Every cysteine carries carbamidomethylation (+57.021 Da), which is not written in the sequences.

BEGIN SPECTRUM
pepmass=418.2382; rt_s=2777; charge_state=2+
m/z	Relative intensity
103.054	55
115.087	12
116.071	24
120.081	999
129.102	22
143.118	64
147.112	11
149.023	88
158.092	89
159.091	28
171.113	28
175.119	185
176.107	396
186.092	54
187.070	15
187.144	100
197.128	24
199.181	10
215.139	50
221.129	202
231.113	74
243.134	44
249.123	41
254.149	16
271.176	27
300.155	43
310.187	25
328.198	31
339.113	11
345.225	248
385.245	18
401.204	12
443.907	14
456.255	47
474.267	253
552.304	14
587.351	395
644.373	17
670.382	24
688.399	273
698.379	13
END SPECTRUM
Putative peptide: FTLEGIR (99%)
Molecular formula: C38H62N10O11; Calculated monoisotopic mass: 834.4600 Da; Bond coverage: 5 of 6; Neutral mass: 834.462 Da; Stretches of unproven order: G5-I6
Peak identities:
- F immonium, 120.081
- y5, 587.351
- y6, 688.399
- y4, 474.267
- y3, 345.225
- a2, 221.129
- y1, 175.119
- internal TL-CO, 187.144
- y1-NH3, 158.092
- b2-H2O, 231.113
- internal GI-CO, 143.118
- internal TL, 215.139
- y4-H2O, 456.255
- internal LE, 243.134
- internal LEG, 300.155
- b2, 249.123
- y3-NH3, 328.198
- internal GI, 171.113
- y2-NH3, 271.176
- internal TL-H2O, 197.128
- internal EG, 187.070
- internal TLEG, 401.204

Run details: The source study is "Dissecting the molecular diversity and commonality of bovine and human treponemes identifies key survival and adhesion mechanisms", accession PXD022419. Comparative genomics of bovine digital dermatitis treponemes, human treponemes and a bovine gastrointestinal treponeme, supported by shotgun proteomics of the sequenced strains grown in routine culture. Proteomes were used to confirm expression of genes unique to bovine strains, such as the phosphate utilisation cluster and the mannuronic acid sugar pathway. Sample details: material: cell pellet. Cleaved with trypsin. Instrument = Q Exactive.